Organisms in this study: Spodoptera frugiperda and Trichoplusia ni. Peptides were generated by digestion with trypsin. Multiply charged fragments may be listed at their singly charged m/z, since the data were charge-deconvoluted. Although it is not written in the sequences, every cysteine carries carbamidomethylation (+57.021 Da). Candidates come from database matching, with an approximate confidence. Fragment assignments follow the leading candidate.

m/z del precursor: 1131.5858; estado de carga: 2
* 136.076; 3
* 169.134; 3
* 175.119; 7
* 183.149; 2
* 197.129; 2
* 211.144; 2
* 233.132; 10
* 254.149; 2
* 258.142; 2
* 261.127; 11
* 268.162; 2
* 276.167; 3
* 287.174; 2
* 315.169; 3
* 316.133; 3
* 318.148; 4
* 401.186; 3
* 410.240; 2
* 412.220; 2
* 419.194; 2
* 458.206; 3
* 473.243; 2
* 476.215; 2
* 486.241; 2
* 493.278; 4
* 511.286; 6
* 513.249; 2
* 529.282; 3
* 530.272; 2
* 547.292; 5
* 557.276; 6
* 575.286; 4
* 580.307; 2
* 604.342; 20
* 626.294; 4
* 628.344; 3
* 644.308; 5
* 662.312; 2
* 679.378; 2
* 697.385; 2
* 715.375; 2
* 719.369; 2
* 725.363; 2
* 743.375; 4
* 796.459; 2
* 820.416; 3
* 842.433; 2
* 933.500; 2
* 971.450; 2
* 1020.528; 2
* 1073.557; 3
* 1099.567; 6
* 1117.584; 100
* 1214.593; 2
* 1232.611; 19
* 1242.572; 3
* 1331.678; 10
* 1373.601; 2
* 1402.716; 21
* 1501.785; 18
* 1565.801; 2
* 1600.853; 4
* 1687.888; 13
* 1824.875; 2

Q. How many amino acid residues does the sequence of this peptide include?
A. Length: 22 residues.

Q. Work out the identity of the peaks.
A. 175.119 = y1; 276.167 = y2; 604.342 = y5; 719.369 = y6; 820.416 = y7; 933.500 = y8; 1020.528 = y9; 1117.584 = y10; 1232.611 = y11; 1331.678 = y12; 1402.716 = y13; 1501.785 = y14; 1600.853 = y15; 1687.888 = y16; 261.127 = b2; 318.148 = b3; 419.194 = b4; 476.215 = b5; 575.286 = b6; 662.312 = b7; 1099.567 = y10-H2O; 1214.593 = y11-H2O; 197.129 = b2-CH4SO; 254.149 = b3-CH4SO; 401.186 = b4-H2O; 412.220 = b5-CH4SO; 458.206 = b5-H2O; 511.286 = b6-CH4SO; 557.276 = b6-H2O; 644.308 = b7-H2O; 697.385 = b8-CH4SO; 743.375 = b8-H2O; 796.459 = b9-CH4SO; 233.132 = a2; 547.292 = a6; 315.169 = int. GTGV

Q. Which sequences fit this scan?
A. M(ox)LGTGVSVVAVDPSLTDTNITR, probability 99%

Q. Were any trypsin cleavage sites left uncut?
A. There are none.

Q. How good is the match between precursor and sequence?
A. Referenced to the computed m/z of 1131.5859, the error is -0.1 ppm.

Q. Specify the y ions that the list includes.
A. y1, y2, y5, y6, y7, y8, y9, y10, y11, y12, y13, y14, y15 and y16.